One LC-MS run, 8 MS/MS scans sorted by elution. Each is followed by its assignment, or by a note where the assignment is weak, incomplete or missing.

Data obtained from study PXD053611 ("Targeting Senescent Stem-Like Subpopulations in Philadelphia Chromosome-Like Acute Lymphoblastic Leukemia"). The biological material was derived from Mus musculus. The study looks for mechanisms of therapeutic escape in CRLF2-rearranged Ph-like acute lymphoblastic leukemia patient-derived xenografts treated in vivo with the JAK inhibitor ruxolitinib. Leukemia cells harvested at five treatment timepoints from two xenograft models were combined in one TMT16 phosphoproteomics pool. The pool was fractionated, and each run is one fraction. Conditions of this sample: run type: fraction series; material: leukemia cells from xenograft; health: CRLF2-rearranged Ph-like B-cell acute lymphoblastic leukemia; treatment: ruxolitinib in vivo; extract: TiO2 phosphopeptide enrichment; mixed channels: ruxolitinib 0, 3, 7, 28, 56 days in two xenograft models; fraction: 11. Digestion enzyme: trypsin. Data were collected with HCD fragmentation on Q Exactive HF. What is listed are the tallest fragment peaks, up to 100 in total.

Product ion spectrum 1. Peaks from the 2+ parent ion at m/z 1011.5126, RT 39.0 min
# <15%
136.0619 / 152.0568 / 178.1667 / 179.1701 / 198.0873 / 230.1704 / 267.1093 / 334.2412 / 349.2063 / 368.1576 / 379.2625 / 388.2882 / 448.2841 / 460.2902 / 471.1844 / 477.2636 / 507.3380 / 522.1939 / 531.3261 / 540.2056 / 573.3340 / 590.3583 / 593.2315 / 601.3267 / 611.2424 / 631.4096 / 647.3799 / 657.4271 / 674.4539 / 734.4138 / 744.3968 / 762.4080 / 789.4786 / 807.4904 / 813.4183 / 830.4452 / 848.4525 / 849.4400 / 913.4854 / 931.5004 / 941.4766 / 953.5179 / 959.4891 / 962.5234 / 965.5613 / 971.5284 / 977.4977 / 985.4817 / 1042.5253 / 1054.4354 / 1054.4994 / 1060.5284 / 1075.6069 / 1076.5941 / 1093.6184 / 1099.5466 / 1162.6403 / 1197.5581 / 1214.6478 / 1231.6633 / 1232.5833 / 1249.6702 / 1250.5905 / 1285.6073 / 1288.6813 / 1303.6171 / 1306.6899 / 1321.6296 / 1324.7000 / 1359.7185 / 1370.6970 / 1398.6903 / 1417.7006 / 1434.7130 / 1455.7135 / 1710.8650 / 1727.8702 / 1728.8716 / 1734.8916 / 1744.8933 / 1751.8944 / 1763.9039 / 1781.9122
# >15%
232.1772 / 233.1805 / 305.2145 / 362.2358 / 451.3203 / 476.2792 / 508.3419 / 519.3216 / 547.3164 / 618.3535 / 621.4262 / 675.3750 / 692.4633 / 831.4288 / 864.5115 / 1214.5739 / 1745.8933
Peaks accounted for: 305.2145: tag ion, 334.2412: a1, 362.2358: b1, 448.2841: a2, 451.3203: y1, 476.2792: b2, 508.3419: y2, 519.3216: a3, 547.3164: b3, 590.3583: a4, 601.3267: b4-NH3, 618.3535: b4, 621.4262: y3, 647.3799: a5, 674.4539: y4-H2O, 675.3750: b5, 692.4633: y4, 734.4138: a6, 744.3968: b6-H2O, 762.4080: b6, 789.4786: y5-H2O, 807.4904: y5, 831.4288: b7-H3PO4, 864.5115: y6, 959.4891: b8-H3PO4, 962.5234: p-H3PO4 2+, 965.5613: y7, 1060.5284: b9-H3PO4, 1075.6069: y8-H2O, 1076.5941: y8-NH3, 1093.6184: y8, 1162.6403: y9-H3PO4, 1232.5833: b11-H3PO4, 1249.6702: y10-H3PO4, 1303.6171: b12-H3PO4, 1306.6899: y11-H3PO4
Peptide call: (+304.21)-GNAAGSS(+79.97)QTGDALGK(+304.21) - 98%

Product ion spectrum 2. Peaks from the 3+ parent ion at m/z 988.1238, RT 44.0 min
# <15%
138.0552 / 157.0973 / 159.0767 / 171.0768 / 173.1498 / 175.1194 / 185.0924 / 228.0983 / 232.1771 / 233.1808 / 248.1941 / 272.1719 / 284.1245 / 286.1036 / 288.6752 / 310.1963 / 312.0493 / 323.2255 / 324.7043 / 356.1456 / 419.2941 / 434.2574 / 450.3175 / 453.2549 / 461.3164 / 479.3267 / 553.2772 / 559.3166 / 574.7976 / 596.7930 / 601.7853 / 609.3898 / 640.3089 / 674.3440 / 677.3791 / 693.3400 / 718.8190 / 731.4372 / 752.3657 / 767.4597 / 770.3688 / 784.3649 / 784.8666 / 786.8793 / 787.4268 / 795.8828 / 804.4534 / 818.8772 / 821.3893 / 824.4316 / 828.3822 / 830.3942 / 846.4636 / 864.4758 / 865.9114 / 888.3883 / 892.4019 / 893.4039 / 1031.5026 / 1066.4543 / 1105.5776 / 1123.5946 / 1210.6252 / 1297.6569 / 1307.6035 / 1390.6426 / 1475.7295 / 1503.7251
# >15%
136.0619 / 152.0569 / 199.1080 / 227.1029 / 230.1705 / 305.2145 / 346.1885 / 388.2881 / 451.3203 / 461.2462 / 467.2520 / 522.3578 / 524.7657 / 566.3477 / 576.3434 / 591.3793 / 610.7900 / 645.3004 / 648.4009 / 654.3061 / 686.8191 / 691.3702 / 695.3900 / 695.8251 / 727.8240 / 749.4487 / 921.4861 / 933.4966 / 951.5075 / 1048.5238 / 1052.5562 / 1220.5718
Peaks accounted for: 159.0767: internal-SA, 288.6752: b2 2+, 305.2145: tag ion, 324.7043: y4-H3PO4 2+, 346.1885: b3 2+, 451.3203: y1, 461.3164: b1, 467.2520: b5 2+, 522.3578: y2, 524.7657: b6 2+, 553.2772: b7 2+, 559.3166: b2-NH3, 576.3434: b2, 591.3793: y3-H3PO4, 601.7853: b8-H2O 2+, 610.7900: b8 2+, 645.3004: b9-H2O 2+, 648.4009: y4-H3PO4, 654.3061: b9 2+, 674.3440: b3-NH3, 691.3702: b3, 718.8190: b10-H2O 2+, 727.8240: b10 2+, 749.4487: y5-H3PO4, 784.3649: b11 2+, 784.8666: b11 2+ 13C, 787.4268: b4-NH3, 804.4534: b4, 818.8772: b12-H2O 2+, 828.3822: y13 2+, 830.3942: y5-NH3, 864.4758: y6-H3PO4, 933.4966: b5, 951.5075: y7-H3PO4, 1031.5026: b6-NH3, 1048.5238: b6, 1052.5562: y8-H3PO4, 1123.5946: y9-H3PO4, 1210.6252: y10-H3PO4, 1220.5718: b8, 1297.6569: y11-H3PO4, 1307.6035: b9, 1390.6426: b10-CH4SO, 1503.7251: b11-CH4SO
Peptide call: (+304.21)-RDDIEDGDSM(+15.99)ISSATSDTGS(+79.97)AK(+304.21) - 95%

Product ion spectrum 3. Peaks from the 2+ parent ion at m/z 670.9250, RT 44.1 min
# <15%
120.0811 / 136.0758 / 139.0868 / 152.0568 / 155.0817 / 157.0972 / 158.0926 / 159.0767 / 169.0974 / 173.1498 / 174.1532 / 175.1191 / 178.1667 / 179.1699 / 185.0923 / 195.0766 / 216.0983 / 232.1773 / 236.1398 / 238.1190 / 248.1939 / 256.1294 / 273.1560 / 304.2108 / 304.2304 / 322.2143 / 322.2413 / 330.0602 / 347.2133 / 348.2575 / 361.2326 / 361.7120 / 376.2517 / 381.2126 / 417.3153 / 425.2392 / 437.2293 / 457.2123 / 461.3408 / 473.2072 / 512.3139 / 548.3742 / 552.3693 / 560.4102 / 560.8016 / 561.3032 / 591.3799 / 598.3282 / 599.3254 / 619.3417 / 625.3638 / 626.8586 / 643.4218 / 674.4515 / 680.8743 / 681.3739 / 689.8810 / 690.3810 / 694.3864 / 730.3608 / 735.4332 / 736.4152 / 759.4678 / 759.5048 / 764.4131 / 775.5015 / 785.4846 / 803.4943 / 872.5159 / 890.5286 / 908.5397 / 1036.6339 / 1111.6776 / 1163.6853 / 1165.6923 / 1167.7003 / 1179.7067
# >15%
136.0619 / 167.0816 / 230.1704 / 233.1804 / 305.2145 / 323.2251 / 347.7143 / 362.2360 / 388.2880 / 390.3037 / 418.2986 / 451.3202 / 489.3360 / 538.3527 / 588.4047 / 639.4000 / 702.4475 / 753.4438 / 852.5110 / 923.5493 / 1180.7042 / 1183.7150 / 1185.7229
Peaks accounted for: 305.2145: tag ion, 390.3037: a1, 418.2986: b1, 451.3202: y1, 461.3408: a2, 489.3360: b2, 552.3693: y2, 560.4102: a3, 588.4047: b3, 639.4000: y3, 674.4515: a4, 702.4475: b4, 735.4332: y4-H2O, 736.4152: y4-NH3, 753.4438: y4, 852.5110: y5, 872.5159: b6-H2O, 890.5286: b6, 923.5493: y6
Peptide call: (+304.21)-LAVNSTK(+304.21) - 99%

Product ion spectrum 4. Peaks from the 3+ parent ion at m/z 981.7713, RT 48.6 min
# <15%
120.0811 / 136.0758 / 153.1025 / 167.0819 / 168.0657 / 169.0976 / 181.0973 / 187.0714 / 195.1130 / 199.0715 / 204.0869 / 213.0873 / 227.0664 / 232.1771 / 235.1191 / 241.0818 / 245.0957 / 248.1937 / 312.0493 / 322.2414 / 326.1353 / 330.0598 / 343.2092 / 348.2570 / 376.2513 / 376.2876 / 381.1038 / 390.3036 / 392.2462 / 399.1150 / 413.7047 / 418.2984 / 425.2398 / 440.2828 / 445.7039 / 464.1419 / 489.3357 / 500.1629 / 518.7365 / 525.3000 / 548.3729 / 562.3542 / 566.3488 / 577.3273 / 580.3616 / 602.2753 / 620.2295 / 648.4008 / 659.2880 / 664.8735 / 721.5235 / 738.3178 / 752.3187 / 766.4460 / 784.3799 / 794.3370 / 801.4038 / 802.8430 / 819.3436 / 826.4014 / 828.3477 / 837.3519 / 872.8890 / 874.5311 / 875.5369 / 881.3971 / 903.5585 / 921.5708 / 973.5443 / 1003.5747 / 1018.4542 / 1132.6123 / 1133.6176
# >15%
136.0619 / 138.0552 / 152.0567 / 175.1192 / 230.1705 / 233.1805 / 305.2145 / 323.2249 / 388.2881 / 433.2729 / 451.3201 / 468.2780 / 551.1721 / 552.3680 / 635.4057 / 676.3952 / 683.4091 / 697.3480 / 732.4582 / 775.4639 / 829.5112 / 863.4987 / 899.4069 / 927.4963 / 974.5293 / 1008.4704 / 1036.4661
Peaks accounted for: 136.0758: immonium Y, 305.2145: tag ion, 440.2828: a1, 451.3201: y1, 468.2780: b1, 518.7365: b7 2+, 525.3000: b2, 552.3680: y2, 659.2880: b10-H3PO4 2+, 683.4091: y3, 697.3480: b4, 752.3187: b12-H3PO4 2+, 766.4460: y4-CH4SO, 784.3799: b5, 802.8430: b13-H3PO4 2+, 863.4987: y5-CH4SO, 881.3971: b6-H2O, 899.4069: b6, 927.4963: y5, 1008.4704: a7, 1018.4542: b7-H2O, 1036.4661: b7
Peptide call: (+304.21)-YGGDSDHPS(+79.97)DGETSVQPM(+15.99)MTK(+304.21) - 95%

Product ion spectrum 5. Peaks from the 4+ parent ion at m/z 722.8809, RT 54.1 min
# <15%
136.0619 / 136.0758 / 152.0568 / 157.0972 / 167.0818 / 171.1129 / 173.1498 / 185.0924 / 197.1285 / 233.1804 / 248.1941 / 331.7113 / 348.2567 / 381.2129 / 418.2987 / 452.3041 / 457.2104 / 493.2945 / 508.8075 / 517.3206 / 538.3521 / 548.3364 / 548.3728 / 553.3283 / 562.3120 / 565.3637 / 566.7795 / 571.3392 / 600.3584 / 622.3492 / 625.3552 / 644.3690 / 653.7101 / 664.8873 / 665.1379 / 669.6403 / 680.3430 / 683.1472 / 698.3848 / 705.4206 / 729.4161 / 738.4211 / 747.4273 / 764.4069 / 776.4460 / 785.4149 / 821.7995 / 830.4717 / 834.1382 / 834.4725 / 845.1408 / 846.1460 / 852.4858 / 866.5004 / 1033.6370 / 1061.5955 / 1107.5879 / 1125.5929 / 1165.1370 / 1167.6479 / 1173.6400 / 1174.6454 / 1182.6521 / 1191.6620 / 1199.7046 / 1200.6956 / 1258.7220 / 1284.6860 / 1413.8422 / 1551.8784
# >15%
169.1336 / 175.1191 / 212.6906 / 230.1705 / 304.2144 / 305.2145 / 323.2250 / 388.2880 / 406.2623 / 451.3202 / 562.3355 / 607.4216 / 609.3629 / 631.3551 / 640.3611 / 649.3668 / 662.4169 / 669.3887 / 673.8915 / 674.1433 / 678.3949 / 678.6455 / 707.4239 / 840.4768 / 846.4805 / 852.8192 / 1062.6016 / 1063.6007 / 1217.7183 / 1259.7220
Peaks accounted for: 304.2144: y2 2+, 305.2145: tag ion, 381.2129: internal-PVPS, 406.2623: b1, 451.3202: y1, 493.2945: b2, 508.8075: y6-NH3 2+, 517.3206: y6 2+, 562.3120: b3-H3PO4, 562.3355: b5-H3PO4 2+, 600.3584: y8-H2O 2+, 607.4216: y2, 609.3629: y8 2+, 698.3848: p-H3PO4 4+, 705.4206: y3-NH3, 707.4239: y10 2+, 1033.6370: y6, 1199.7046: y8-H2O, 1200.6956: y8-NH3, 1217.7183: y8, 1413.8422: y10
Peptide call: (+304.21)-TSS(+79.97)K(+304.21)ESS(+79.97)PVPSPTLDRK(+304.21) - 65%; (+304.21)-TSSK(+304.21)ES(+79.97)S(+79.97)PVPSPTLDRK(+304.21) - 15%; (+304.21)-TSS(+79.97)K(+304.21)ES(+79.97)SPVPSPTLDRK(+304.21) - 10%

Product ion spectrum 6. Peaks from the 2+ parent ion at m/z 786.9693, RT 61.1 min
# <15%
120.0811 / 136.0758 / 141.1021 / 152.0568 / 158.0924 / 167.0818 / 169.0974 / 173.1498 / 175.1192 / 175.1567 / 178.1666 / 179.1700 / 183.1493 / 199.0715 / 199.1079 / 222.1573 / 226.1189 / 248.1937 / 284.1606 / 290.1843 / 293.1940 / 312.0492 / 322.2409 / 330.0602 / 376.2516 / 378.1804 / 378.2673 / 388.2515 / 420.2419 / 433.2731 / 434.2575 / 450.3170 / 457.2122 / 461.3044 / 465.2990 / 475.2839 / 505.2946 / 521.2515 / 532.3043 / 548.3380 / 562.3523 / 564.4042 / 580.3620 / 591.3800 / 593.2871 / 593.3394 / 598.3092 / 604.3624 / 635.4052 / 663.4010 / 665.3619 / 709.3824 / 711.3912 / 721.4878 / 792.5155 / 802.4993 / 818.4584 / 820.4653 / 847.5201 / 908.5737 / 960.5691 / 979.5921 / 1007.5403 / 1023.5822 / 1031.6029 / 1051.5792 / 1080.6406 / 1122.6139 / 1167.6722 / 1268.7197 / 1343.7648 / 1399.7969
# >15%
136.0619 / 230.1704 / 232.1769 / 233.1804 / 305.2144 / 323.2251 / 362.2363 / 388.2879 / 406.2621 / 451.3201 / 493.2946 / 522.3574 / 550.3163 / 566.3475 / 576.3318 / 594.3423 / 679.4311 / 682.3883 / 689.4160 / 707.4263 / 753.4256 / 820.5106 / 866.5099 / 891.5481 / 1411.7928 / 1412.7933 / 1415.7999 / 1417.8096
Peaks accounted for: 305.2144: tag ion, 378.2673: a1, 406.2621: b1, 451.3201: y1, 465.2990: a2, 475.2839: b2-H2O, 493.2946: b2, 522.3574: y2, 566.3475: a3, 576.3318: b3-H2O, 594.3423: b3, 665.3619: y3-NH3, 679.4311: a4, 682.3883: y3, 689.4160: b4-H2O, 707.4263: b4, 753.4256: y4, 792.5155: a5, 802.4993: b5-H2O, 820.5106: b5, 866.5099: y5, 891.5481: b6, 979.5921: y6, 1023.5822: a7, 1051.5792: b7, 1080.6406: y7, 1122.6139: b8, 1167.6722: y8
Peptide call: (+304.21)-TSTILAC(+57.02)AK(+304.21) - 99%

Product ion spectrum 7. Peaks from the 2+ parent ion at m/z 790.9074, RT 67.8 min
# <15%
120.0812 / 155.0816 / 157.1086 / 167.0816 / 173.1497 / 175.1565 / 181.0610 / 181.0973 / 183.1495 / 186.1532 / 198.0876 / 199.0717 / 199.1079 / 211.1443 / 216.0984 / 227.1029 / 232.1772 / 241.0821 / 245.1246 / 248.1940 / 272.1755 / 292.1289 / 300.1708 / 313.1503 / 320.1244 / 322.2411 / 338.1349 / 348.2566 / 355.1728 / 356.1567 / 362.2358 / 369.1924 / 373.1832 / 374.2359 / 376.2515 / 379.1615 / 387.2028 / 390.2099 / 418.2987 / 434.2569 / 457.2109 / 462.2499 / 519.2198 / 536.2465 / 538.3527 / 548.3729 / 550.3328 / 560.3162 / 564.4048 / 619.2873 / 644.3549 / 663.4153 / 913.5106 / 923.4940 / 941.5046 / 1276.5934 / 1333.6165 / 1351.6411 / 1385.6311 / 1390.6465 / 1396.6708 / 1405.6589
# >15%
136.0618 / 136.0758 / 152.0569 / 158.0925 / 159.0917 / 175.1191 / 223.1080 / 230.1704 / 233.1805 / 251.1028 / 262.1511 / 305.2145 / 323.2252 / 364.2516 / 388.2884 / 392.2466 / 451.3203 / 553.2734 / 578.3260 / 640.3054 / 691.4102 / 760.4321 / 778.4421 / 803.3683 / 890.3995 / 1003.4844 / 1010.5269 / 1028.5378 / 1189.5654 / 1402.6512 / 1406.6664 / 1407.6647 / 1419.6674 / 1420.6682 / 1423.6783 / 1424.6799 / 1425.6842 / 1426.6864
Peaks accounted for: 136.0758: immonium Y, 157.1086: y1-H2O, 158.0925: y1-NH3, 159.0917: immonium W, 175.1191: y1, 245.1246: y2-NH3, 262.1511: y2, 305.2145: tag ion, 320.1244: internal-SYS-H2O, 338.1349: internal-SYS, 364.2516: a1, 369.1924: internal-WLS-H2O, 373.1832: y3-NH3, 379.1615: internal-SYQ, 387.2028: internal-WLS, 390.2099: y3, 392.2466: b1, 536.2465: y4-NH3, 550.3328: a2, 553.2734: y4, 560.3162: b2-H2O, 578.3260: b2, 640.3054: y5, 663.4153: a3, 691.4102: b3, 760.4321: b4-H2O, 778.4421: b4, 803.3683: y6, 890.3995: y7, 913.5106: a5, 923.4940: b5-H2O, 941.5046: b5, 1003.4844: y8, 1010.5269: b6-H2O, 1028.5378: b6, 1189.5654: y9
Peptide call: (+304.21)-SWLSYSYQSR - 99%

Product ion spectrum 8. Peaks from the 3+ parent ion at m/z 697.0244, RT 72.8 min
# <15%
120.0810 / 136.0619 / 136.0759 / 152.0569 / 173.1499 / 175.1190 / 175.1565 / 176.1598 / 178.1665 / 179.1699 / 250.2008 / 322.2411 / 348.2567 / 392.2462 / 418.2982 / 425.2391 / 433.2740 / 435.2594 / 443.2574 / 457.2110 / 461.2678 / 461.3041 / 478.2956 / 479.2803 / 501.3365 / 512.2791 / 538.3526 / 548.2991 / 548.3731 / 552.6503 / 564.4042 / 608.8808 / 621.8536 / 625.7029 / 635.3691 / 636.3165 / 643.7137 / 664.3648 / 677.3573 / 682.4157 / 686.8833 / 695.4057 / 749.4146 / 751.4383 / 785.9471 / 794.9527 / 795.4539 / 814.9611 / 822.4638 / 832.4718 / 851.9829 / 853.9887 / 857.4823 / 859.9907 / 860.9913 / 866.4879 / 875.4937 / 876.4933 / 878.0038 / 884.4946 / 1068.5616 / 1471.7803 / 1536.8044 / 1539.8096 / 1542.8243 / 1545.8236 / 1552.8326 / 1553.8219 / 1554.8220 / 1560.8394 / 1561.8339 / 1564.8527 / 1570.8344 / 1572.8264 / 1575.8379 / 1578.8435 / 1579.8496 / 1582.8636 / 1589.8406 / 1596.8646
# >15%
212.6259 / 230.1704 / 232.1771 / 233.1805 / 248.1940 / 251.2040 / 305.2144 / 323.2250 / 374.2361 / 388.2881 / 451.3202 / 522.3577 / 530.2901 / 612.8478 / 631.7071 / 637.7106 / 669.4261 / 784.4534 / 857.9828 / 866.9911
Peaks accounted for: 120.0810: immonium F, 305.2144: tag ion, 392.2462: b1, 451.3202: y1, 461.2678: b2-H3PO4, 522.3577: y2, 608.8808: y5 2+, 664.3648: p-H3PO4 3+, 669.4261: y3, 682.4157: y6 2+, 695.4057: internal-FK(+304.21)D, 784.4534: y4
Peptide call: (+304.21)-SS(+79.97)S(+79.97)FK(+304.21)DFAK(+304.21) - 75%; (+304.21)-S(+79.97)SS(+79.97)FK(+304.21)DFAK(+304.21) - 20%